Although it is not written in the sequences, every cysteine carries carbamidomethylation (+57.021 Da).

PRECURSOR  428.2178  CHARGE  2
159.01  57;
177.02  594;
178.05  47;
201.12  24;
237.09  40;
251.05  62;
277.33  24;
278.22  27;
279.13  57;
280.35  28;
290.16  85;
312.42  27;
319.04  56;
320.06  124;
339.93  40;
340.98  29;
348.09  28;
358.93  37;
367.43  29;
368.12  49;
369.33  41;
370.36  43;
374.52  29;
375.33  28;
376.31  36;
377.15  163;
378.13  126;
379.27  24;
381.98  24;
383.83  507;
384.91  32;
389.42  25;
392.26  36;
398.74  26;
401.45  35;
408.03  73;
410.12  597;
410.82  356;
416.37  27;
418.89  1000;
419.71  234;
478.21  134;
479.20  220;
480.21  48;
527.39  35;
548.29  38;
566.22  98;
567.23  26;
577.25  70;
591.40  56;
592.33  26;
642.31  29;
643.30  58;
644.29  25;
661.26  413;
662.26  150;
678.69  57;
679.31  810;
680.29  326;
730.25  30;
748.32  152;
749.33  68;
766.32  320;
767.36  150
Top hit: FMVTSISA
Conf.: 0.99
Modifications: none | Calculated monoisotopic mass: 854.4208 Da | Mass error: +0.3 ppm | Explained intensity: 63% | Cleavages seen: 6 of 7 | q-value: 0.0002 | Source protein: Uncharacterized protein (CHLRE_06g299000v5, A8IP00) | Position in protein: 172-179 | Protein's organism: Chlamydomonas reinhardtii | Order not fixed by the main ion series: F1-M2
Explained peaks:
y2	177.02
y3	290.16
y4	377.15
y5	478.21
y6	577.25
b2	279.13
b3	378.13
b4	479.20
b5	566.22
b6	679.31
b7	766.32
y2-18	159.01
b5-18	548.29
b6-18	661.26
b7-18	748.32
a2	251.05
p-18^2	418.89
b3 13C	379.27
b4 13C	480.21
b5 13C	567.23
b6-18 13C	662.26
b6 13C	680.29
b7-18 13C	749.33
b7 13C	767.36

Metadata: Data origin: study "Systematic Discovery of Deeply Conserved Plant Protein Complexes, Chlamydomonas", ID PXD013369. The sample comes from Chlamydomonas reinhardtii. Sample conditions: run type: fraction series; strain: UTEX 2337 (cell wall-less); material: whole cells; extract: nuclear extract (CelLytic PN kit); method: size exclusion fractionation (BioSep-SEC-s4000), Orbitrap Fusion; fraction: 14. Enzyme used for proteolysis: trypsin. Fragment tolerance: 0.5 m/z.